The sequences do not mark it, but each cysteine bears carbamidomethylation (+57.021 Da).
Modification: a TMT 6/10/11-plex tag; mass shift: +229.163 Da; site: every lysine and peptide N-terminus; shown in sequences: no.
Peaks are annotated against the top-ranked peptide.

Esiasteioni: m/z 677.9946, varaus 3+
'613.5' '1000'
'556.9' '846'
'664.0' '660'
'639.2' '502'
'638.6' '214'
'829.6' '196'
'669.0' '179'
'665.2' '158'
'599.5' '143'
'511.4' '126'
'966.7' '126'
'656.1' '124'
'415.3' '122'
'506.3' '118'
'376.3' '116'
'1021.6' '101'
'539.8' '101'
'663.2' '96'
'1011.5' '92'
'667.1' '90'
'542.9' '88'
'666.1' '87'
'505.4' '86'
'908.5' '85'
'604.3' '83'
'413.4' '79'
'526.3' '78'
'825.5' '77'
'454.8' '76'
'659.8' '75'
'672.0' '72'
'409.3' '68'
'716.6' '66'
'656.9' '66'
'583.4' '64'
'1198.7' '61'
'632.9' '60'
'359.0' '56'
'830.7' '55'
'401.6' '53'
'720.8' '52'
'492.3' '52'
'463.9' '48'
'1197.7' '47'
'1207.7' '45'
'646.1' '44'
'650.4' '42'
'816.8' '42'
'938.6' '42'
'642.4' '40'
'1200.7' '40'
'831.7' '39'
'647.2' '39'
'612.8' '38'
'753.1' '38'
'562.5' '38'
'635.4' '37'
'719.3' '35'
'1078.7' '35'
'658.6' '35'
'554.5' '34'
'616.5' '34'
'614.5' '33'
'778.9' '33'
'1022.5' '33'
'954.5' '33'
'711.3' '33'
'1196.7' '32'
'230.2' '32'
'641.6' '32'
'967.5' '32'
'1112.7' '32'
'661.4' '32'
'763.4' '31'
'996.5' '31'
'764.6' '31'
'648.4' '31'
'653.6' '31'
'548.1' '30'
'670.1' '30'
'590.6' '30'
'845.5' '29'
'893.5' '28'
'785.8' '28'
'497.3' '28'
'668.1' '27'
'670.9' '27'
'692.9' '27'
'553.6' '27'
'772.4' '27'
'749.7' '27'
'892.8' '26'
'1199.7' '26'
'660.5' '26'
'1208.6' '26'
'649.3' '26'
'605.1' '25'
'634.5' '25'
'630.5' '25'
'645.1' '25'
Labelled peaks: 376.3 = y1; 505.4 = y2; 825.5 = y4; 954.5 = y5; 1011.5 = y6; 506.3 = y6^2; 908.5 = b6; 1021.6 = b7; 511.4 = b7^2; 1078.7 = b8; 539.8 = b8^2; 1207.7 = b9; 604.3 = b9^2; 1022.5 = b7+i; 1208.6 = b9+i
Candidate: ATFQCALGECCEK - strong, 90%
Modified residues: only the fixed ones
Molecular formula: C79[13C]8H140N20[15N]2O27S3
Monoisotopic mass: 2030.9629 Da
Backbone bonds with an ion: 6 of 12
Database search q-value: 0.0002
Order taken from the database: A1-A6

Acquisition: The specimen is from Homo sapiens. The protease used was trypsin. Note that the data were acquired on Orbitrap Fusion Lumos with CID fragmentation. Fragment tolerance: 0.5 m/z.